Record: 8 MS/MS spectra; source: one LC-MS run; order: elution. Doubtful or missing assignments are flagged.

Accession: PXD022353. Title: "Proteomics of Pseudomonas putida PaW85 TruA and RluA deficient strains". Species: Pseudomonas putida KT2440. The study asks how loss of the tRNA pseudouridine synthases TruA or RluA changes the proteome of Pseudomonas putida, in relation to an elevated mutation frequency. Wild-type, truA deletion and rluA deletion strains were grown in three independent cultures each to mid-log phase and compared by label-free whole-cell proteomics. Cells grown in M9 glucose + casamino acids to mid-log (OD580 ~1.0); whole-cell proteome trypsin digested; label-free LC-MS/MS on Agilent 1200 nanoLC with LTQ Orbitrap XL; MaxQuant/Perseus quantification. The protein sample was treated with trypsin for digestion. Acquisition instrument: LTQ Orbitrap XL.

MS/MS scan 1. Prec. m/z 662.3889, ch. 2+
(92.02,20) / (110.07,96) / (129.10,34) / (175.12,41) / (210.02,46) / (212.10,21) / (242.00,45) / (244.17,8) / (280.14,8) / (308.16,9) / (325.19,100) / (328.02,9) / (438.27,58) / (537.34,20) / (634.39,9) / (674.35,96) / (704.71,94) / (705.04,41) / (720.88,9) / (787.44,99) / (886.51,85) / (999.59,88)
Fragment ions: 129.10 (y1-H2O) | 212.10 (b2) | 308.16 (b3-NH3) | 325.19 (b3) | 438.27 (b4) | 537.34 (b5) | 674.35 (y7) | 787.44 (y8) | 886.51 (y9) | 999.59 (y10)
Candidate: NPILVIGAGAN(deam)RK
Certainty: 65%
Runners-up: NPILVIGAGANR(cit)K, probability 10%
These differ only in where the modification sits.

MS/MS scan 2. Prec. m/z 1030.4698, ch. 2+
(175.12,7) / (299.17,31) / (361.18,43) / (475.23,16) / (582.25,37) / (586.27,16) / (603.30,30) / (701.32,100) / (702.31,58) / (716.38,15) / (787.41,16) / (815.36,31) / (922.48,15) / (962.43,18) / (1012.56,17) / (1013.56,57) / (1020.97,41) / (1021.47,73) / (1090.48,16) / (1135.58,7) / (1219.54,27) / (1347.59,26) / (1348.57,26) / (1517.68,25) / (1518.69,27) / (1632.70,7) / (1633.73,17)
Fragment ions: 175.12 (y1) | 299.17 (b3) | 361.18 (y3) | 475.23 (y4) | 582.25 (b6-NH3) | 701.32 (y6) | 815.36 (y7) | 962.43 (y8) | 1021.47 (parent-H2O 2+) | 1090.48 (y9) | 1219.54 (y10) | 1348.57 (y11) | 1518.69 (y13) | 1633.73 (y14)
Candidate: QGLQDGLQ(deam)EQFNPENGER
Certainty: 75%
Runners-up: QGLQ(deam)DGLQEQFNPENGER, probability 15%; QGLQDGLQEQFNPENGER isolated at M+1, probability 5%
Source protein: Uncharacterized protein (PP_3699, Q88GM2)
Protein's organism: Pseudomonas putida

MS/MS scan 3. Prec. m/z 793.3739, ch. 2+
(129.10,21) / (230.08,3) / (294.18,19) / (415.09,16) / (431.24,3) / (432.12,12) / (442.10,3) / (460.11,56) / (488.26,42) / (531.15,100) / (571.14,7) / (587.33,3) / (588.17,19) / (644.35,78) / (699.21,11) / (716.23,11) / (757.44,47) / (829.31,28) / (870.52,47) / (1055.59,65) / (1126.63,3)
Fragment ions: 129.10 (y1-H2O) | 294.18 (y2) | 431.24 (y3) | 432.12 (a4) | 442.10 (b4-H2O) | 460.11 (b4) | 488.26 (y4) | 531.15 (b5) | 571.14 (b6-NH3) | 587.33 (y5) | 588.17 (b6) | 644.35 (y6) | 699.21 (b7-NH3) | 716.23 (b7) | 757.44 (y7) | 829.31 (b8) | 870.52 (y8) | 1055.59 (y10) | 1126.63 (y11)
Candidate: C(cam)SDN(-nh3)AGQLLGVGHFK
Certainty: 70%
Runners-up: none

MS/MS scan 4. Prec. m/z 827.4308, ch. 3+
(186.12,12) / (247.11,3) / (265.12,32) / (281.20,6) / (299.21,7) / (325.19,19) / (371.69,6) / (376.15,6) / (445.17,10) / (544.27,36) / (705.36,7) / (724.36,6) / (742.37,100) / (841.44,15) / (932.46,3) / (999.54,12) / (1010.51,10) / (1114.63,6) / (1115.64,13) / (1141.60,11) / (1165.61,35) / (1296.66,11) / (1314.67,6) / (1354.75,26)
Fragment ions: 265.12 (a2) | 325.19 (PVQ internal) | 371.69 (y7 2+) | 376.15 (b3-H2O) | 544.27 (y5) | 724.36 (y7-H2O) | 742.37 (y7) | 841.44 (y8) | 1165.61 (y11) | 1296.66 (b12-H2O) | 1314.67 (b12)
Candidate: EYTSIQGVVHSLPVQVPTPNDAK isolated at M+1
Certainty: 60%
Runners-up: none

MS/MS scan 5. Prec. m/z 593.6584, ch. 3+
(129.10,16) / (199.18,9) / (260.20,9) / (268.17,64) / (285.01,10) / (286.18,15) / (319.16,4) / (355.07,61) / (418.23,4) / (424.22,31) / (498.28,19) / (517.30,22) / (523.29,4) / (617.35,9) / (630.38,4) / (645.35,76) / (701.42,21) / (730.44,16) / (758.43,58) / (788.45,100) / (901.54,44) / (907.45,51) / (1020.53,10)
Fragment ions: 129.10 (y1-H2O) | 319.16 (y3) | 418.23 (y4) | 498.28 (b5) | 517.30 (y5) | 617.35 (a6) | 645.35 (b6) | 730.44 (a7) | 758.43 (b7) | 907.45 (y9) | 1020.53 (y10)
Candidate: RLGGNFLIGGFEVVDGK isolated at M+1
Certainty: 75%
Runners-up: RLGGNFLIGGFDIVDGK isolated at M+1, probability 15%
The evidence is split between these peptides.

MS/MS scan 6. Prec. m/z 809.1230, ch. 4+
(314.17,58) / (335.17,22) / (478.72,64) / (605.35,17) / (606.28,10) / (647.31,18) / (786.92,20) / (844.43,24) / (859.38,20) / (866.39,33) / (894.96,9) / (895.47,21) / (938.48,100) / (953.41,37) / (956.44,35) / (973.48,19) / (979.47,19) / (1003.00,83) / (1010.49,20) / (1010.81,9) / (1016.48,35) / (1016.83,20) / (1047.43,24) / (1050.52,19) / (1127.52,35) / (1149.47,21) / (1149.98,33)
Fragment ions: 314.17 (AEL internal) | 478.72 (y10 2+) | 647.31 (y7) | 859.38 (y9) | 953.41 (y19 2+) | 956.44 (y10)
Candidate: GATIYAELVGFGM(ox)SGDAYHMTSPPDSGEGAAR isolated at M+2
Certainty: 50%
Runners-up: none

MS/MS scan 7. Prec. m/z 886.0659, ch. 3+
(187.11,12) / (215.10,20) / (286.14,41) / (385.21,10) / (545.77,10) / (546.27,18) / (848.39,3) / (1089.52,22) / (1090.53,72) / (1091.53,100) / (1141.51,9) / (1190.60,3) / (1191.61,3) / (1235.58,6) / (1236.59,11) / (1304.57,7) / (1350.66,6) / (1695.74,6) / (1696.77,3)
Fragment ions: 187.11 (a2) | 215.10 (b2) | 286.14 (b3) | 385.21 (b4) | 848.39 (y13 2+) | 1141.51 (y9) | 1304.57 (y10)
Candidate: DVAVIC(cam)EGDPFFYGSYMYLHDR isolated at M+2
Certainty: 90%
Runners-up: none
PTMs: carbamidomethylation on C6
Chemical formula: C121H168N28O36S2
Source protein: Precorrin-2 C(20)-methyltransferase (cobI, Q88DJ8)
Protein's organism: Pseudomonas putida

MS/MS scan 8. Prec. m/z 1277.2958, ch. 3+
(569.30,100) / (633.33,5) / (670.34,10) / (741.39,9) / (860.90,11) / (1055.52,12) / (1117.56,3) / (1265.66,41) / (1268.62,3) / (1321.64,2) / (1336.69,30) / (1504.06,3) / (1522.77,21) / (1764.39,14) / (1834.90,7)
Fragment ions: 569.30 (y5) | 633.33 (y11 2+) | 670.34 (y6) | 741.39 (y7) | 860.90 (b17 2+) | 1055.52 (y9) | 1117.56 (b11-H2O) | 1265.66 (y11) | 1321.64 (b13) | 1336.69 (y12) | 1522.77 (y14)
Candidate: DVVGHVQEATVADVDNAIQC(cam)ALN(deam)AAPIWQATPPAER isolated at M+2
Certainty: 80%
Runners-up: none